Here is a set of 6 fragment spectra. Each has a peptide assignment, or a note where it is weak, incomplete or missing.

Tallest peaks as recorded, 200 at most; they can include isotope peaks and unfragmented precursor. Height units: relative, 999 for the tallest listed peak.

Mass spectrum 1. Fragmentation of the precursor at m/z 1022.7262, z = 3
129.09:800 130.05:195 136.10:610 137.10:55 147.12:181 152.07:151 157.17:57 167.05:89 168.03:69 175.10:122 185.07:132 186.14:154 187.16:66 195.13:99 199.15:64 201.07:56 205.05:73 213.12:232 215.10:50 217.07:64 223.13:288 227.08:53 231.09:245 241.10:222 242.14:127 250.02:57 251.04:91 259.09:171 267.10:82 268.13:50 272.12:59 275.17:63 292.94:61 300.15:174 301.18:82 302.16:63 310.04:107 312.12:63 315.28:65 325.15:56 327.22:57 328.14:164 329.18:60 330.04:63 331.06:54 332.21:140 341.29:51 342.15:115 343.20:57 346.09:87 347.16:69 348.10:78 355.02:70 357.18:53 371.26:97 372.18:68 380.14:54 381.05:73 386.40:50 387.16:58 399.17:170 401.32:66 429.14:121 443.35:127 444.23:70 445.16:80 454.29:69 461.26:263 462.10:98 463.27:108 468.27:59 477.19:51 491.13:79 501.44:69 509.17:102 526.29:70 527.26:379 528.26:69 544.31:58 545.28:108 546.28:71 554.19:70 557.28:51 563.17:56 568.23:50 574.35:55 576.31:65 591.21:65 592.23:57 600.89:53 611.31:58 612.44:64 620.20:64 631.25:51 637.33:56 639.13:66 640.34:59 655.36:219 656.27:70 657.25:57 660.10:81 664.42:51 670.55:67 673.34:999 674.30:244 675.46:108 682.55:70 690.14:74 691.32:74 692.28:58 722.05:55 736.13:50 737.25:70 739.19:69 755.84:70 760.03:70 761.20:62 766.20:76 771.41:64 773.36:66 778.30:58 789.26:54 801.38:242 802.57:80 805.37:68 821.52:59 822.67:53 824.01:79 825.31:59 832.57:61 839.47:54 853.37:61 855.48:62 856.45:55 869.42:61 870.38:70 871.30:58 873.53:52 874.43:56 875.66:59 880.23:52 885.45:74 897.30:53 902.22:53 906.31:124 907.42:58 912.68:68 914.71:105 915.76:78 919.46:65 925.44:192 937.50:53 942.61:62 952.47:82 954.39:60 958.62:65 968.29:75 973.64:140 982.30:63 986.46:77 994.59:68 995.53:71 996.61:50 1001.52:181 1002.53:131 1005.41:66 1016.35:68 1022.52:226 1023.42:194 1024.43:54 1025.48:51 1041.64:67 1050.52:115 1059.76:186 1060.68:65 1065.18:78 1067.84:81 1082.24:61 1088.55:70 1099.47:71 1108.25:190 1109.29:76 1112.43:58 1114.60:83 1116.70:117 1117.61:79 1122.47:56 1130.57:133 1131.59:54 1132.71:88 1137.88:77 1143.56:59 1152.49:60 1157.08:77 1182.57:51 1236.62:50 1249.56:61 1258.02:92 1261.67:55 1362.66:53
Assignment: EESYES(ph)S(ph)GEHES(ph)LTMESLKPDEGKK (possible); alternatively EESYES(ph)S(ph)GEHESLT(ph)MESLKPDEGKK (possible); alternatively EESYES(ph)SGEHES(ph)LT(ph)MESLKPDEGKK (unlikely)
Same sequence; the site is what is uncertain.
Annotated peaks (top candidate): 147.12 is y1, 275.17 is y2, 332.21 is y3, 461.26 is y4, 576.31 is y5, 673.34 is y6, 801.38 is y7, 1001.52 is y9, 1130.57 is y10, 1261.67 is y11, 1362.66 is y12, 259.09 is b2, 346.09 is b3, 509.17 is b4, 129.09 is y1-H2O, 655.36 is y6-H2O, 241.10 is b2-H2O, 328.14 is b3-H2O, 1067.84 is b17-H2O(2+), 231.09 is a2 or y4(2+), 136.10 is imm. Y, 462.10 is y4 13C, 674.30 is y6 13C, 802.57 is y7 13C, 1002.53 is y9 13C

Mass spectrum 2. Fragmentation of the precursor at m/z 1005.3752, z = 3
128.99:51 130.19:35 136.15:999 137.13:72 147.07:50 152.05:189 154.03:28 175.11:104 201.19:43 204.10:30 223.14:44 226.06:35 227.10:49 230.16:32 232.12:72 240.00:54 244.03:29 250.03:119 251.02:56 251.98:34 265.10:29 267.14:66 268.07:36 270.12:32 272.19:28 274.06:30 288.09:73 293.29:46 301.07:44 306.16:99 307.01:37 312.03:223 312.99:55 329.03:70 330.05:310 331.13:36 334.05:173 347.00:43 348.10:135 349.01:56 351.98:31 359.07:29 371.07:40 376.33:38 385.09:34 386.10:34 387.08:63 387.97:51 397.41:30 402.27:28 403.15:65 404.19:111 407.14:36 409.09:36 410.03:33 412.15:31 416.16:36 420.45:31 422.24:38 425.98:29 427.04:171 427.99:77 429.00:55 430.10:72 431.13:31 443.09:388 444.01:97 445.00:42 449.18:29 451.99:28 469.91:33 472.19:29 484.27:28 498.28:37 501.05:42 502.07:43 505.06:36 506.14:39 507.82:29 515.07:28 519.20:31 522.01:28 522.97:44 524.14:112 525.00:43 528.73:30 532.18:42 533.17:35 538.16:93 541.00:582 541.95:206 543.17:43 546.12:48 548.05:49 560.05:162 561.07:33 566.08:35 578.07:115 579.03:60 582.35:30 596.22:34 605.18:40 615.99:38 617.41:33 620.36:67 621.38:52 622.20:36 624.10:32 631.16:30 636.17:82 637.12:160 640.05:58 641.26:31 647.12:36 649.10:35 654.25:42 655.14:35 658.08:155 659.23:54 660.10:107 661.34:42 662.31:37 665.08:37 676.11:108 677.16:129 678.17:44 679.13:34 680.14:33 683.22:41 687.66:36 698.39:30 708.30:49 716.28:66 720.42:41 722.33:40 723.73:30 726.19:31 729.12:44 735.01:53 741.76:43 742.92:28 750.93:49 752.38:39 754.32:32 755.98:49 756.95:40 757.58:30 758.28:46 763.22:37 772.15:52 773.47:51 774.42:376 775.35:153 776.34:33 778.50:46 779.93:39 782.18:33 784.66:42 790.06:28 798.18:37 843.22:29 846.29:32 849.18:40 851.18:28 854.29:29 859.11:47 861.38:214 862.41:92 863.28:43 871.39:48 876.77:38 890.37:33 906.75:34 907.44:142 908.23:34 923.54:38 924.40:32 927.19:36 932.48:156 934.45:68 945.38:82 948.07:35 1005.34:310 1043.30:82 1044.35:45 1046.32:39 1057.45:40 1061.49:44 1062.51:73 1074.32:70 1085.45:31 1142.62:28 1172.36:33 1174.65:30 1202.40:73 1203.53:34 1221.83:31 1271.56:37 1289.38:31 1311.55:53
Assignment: no confident match

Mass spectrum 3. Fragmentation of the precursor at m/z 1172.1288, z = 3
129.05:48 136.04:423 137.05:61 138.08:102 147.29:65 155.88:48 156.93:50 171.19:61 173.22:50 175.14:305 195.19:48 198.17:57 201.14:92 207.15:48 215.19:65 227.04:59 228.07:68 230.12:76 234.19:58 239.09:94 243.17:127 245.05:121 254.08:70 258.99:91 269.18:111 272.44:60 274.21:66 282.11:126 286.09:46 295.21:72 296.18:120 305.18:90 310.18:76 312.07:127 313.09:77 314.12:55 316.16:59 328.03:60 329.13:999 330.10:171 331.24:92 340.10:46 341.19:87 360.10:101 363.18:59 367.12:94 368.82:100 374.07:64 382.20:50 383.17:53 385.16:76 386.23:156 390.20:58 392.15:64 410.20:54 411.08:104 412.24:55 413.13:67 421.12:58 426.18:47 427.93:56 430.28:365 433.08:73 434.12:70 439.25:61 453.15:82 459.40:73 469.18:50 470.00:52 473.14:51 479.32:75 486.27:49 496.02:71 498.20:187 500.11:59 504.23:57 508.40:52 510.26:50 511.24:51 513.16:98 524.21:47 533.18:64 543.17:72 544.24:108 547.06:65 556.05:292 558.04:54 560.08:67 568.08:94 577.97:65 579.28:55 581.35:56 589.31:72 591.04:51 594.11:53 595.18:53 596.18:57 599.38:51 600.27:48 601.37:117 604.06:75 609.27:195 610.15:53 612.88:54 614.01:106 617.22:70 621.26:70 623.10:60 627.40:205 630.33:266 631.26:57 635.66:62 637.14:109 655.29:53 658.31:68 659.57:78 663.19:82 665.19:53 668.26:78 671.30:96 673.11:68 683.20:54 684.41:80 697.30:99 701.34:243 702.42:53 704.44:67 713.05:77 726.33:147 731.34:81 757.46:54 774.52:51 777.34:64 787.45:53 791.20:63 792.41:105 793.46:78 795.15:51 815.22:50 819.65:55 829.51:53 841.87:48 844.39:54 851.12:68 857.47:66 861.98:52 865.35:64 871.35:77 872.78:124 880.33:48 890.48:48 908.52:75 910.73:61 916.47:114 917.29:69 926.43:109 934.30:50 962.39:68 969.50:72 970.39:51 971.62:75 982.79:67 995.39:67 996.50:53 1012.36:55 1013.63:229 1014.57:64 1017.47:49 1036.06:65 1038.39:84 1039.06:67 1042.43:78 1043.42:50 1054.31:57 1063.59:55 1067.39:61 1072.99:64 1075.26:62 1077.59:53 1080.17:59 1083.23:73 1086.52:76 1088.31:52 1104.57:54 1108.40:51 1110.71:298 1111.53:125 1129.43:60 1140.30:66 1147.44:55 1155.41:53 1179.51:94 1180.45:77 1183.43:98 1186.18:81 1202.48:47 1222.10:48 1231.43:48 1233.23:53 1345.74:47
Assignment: LGS(ph)EEEVDEDLTVDESS(ph)QDS(ph)PPSQASLTPGR (unlikely); alternatively LGS(ph)EEEVDEDLTVDES(ph)SQDS(ph)PPSQASLTPGR (unlikely); alternatively LGS(ph)EEEVDEDLT(ph)VDESSQDS(ph)PPSQASLTPGR (unlikely); alternatively LGSEEEVDEDLTVDES(ph)S(ph)QDS(ph)PPSQASLTPGR (unlikely)
Same sequence; the site is what is uncertain.
Annotated peaks (top candidate): 175.14 is y1, 329.13 is y3, 430.28 is y4, 630.33 is y6, 701.34 is y7, 829.51 is y8, 916.47 is y9, 1013.63 is y10, 556.05 is y11(2+), 171.19 is b2, 596.18 is b5, 1183.43 is b10, 498.20 is b5-H3PO4, 726.33 is b7-H3PO4, 697.30 is y13(2+) or a6, 1110.71 is y11 or b19-H2O(2+), 631.26 is y6 13C, 702.42 is y7 13C, 917.29 is y9 13C, 1014.57 is y10 13C

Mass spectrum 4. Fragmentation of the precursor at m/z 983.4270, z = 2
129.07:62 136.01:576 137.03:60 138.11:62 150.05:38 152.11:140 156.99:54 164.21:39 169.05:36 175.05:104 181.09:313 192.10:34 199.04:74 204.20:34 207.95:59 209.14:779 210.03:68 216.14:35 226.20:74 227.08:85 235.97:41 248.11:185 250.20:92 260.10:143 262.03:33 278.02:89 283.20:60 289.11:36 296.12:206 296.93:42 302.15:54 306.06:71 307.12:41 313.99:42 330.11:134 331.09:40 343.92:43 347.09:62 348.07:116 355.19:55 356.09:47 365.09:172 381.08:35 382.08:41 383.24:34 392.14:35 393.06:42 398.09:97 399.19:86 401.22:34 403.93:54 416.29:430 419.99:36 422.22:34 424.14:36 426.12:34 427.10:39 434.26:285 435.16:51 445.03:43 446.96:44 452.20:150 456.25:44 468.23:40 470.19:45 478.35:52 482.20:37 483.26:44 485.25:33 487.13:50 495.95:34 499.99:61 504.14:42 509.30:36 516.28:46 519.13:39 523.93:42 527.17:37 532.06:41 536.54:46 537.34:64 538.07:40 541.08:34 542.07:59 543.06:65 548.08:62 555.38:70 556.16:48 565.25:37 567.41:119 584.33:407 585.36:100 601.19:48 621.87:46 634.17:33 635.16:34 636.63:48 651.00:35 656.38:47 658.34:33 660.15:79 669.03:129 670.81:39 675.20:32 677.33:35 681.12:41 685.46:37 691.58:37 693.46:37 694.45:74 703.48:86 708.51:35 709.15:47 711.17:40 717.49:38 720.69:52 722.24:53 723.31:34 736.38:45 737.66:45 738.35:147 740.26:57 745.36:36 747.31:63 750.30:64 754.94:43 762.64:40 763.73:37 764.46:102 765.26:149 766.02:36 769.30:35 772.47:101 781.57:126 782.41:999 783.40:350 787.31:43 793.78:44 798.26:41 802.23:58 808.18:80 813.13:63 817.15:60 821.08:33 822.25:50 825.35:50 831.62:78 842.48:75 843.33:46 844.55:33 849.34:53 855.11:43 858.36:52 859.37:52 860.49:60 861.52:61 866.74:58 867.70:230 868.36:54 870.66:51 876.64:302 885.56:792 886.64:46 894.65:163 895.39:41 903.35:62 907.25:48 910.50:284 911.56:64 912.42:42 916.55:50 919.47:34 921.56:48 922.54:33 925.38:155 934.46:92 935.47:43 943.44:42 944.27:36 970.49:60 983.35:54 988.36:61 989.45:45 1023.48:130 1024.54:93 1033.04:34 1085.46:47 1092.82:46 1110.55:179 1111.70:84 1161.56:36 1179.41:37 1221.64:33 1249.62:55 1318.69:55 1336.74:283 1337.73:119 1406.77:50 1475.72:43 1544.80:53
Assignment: HASS(ph)S(ph)PESLKPTPAPGSR (probable); alternatively HAS(ph)SS(ph)PESLKPTPAPGSR (unlikely)
Same sequence; the site is what is uncertain.
Annotated peaks (top candidate): 175.05 is y1, 416.29 is y4, 584.33 is y6, 685.46 is y7, 782.41 is y8, 910.50 is y9, 1023.48 is y10, 1110.55 is y11, 1336.74 is y13, 669.03 is y13(2+), 209.14 is b2, 296.12 is b3, 302.15 is y3-NH3, 470.19 is y5-NH3, 764.46 is y8-H2O, 1221.64 is y12-H2O, 1318.69 is y13-H2O, 703.48 is y14-H3PO4(2+), 278.02 is b3-H2O, 365.09 is b4-H3PO4, 532.06 is b5-H3PO4, 709.15 is b6-H2O, 925.38 is b8-H2O, 181.09 is a2, 934.46 is precursor-H3PO4(2+), 585.36 is y6 13C, 783.40 is y8 13C, 911.56 is y9 13C, 1024.54 is y10 13C, 1111.70 is y11 13C, 1337.73 is y13 13C

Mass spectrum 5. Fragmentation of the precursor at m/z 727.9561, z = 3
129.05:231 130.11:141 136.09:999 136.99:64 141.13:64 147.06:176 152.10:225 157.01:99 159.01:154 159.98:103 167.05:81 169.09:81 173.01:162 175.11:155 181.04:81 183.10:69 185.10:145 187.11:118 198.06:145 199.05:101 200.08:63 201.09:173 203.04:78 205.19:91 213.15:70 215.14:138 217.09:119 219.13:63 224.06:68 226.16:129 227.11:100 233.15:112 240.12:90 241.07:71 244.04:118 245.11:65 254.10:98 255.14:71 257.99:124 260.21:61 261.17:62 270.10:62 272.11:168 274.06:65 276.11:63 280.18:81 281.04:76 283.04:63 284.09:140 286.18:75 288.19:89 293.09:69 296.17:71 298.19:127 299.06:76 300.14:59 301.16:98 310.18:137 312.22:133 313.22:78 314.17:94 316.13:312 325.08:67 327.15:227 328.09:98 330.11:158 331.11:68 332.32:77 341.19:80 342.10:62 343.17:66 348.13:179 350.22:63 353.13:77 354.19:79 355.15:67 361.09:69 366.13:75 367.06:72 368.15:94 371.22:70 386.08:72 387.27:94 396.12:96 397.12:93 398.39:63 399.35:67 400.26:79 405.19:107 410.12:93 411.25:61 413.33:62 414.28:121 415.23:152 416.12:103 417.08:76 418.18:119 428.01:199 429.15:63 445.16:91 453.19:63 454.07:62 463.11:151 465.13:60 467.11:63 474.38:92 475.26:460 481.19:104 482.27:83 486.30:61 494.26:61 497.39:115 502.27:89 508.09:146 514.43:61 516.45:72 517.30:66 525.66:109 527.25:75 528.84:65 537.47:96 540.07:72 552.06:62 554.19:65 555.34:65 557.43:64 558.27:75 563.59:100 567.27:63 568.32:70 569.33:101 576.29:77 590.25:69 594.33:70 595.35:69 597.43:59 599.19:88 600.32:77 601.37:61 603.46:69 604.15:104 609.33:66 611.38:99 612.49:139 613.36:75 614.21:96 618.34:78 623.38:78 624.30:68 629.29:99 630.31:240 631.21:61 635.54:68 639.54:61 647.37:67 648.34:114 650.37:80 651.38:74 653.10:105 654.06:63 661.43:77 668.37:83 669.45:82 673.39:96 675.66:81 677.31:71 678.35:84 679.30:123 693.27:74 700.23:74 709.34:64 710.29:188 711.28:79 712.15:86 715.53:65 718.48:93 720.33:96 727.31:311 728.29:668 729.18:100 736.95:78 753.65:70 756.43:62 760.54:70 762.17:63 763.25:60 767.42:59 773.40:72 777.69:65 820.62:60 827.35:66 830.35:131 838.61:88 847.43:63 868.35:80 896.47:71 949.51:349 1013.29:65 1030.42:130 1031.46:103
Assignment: not identified

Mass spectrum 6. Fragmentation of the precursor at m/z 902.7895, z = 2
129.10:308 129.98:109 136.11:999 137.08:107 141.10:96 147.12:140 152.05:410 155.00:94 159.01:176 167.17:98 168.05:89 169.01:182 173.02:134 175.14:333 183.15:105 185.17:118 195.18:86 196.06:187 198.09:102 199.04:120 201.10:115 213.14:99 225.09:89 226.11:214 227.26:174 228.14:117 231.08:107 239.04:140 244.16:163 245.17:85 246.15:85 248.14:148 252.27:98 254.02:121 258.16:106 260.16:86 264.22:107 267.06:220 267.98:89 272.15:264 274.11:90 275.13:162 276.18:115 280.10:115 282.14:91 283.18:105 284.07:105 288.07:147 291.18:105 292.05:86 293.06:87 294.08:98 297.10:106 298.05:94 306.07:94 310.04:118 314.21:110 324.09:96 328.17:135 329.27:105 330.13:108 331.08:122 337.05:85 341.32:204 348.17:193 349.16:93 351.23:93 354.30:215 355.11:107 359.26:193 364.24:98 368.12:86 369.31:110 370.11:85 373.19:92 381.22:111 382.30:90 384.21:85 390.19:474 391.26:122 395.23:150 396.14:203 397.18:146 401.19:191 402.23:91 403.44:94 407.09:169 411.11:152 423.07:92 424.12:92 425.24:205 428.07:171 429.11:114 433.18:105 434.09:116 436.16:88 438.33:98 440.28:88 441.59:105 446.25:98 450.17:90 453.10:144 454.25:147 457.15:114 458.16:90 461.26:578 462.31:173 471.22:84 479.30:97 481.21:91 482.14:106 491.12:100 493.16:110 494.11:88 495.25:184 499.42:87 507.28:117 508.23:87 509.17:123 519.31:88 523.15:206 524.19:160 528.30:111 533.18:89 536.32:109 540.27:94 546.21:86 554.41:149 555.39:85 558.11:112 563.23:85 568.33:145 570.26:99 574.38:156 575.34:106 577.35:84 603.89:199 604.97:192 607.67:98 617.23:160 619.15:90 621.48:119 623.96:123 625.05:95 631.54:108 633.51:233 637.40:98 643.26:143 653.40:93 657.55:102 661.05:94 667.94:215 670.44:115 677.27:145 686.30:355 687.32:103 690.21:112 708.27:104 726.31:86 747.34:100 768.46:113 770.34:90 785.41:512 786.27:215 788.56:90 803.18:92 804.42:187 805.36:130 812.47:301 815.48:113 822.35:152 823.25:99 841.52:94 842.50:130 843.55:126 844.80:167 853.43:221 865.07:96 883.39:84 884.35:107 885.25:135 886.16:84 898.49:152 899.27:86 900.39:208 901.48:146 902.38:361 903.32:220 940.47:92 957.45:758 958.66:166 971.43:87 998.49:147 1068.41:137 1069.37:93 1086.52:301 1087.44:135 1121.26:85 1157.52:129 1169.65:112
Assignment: SAS(ph)S(ph)GAEGDVS(ph)SEREP (likely); alternatively S(ph)ASS(ph)GAEGDVS(ph)SEREP (unlikely); alternatively S(ph)AS(ph)SGAEGDVS(ph)SEREP (unlikely); alternatively SAS(ph)S(ph)GAEGDVSS(ph)EREP (unlikely)
Same sequence; the site is what is uncertain.
Annotated peaks (top candidate): 401.19 is y3, 617.23 is y5, 883.39 is y7, 998.49 is y8, 159.01 is b2, 493.16 is b4, 686.30 is y6-H3PO4, 785.41 is y7-H3PO4, 900.39 is y8-H3PO4, 957.45 is y9-H3PO4, 1086.52 is y10-H3PO4, 1157.52 is y11-H3PO4, 141.10 is b2-H2O, 523.15 is b6-H3PO4, 687.32 is y6-H3PO4 13C, 786.27 is y7-H3PO4 13C, 901.48 is y8-H3PO4 13C, 1087.44 is y10-H3PO4 13C

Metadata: This sample is of Mus musculus origin. Analysis was carried out on Orbitrap Fusion Lumos. Expect fragment mass errors of up to 0.5 m/z.